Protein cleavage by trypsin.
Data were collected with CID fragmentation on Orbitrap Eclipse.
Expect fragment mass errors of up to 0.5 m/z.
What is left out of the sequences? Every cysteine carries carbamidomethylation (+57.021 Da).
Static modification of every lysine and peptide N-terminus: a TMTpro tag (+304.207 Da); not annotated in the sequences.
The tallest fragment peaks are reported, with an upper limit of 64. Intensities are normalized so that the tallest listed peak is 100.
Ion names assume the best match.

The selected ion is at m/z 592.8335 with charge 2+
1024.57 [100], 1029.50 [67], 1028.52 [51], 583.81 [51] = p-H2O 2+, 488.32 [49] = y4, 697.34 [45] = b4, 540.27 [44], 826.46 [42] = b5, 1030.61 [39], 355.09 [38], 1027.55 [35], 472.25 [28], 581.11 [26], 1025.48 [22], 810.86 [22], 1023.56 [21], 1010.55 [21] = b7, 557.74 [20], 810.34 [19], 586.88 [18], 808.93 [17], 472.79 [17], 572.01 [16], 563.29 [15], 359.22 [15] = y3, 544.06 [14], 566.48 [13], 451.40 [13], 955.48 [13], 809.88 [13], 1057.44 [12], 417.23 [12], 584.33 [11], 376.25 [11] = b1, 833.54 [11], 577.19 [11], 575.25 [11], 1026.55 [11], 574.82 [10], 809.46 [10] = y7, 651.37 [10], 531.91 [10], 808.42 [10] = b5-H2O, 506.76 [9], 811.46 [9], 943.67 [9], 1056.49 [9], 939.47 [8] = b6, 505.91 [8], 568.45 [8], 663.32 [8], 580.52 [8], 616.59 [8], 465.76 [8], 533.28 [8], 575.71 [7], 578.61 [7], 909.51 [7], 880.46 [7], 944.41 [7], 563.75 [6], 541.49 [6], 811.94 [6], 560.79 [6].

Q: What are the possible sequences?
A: ASYAELAR
Reliability: confident

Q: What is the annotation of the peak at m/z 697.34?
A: The m/z 697.34 peak is b4, meaning the first 4 residues (ASYA), charge 1+.